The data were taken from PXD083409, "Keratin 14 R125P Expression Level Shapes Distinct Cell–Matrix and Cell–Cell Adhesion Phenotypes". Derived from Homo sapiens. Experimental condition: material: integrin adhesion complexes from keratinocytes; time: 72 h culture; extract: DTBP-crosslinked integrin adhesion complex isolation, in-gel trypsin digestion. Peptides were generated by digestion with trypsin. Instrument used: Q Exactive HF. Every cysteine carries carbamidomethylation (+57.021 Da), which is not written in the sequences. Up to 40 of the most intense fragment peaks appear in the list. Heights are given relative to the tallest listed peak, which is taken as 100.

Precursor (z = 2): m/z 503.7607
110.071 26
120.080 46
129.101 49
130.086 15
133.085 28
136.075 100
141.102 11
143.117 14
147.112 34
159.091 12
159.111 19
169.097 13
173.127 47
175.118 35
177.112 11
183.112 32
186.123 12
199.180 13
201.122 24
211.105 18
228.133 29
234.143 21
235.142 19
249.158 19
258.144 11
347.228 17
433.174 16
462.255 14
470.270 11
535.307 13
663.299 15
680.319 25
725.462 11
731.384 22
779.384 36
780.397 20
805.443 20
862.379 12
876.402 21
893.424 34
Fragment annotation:
y1-H2O	129.10
y1-NH3	130.09
y1	147.11
immonium W	159.09
b2-NH3	211.11
b2	228.13
y2	234.14
y3	347.23
y4	462.26
y5-NH3	663.30
y5	680.32
y6	779.38
y7-NH3	876.40
y7	893.42
Interpretation: LNVW(diox)DLSK (very likely)
Modifications: dioxidation on W4
Theoretical neutral mass: 1005.5131 Da
Error: -6.2 ppm
Share of listed intensity explained: 36%
Order not fixed by the main ion series: none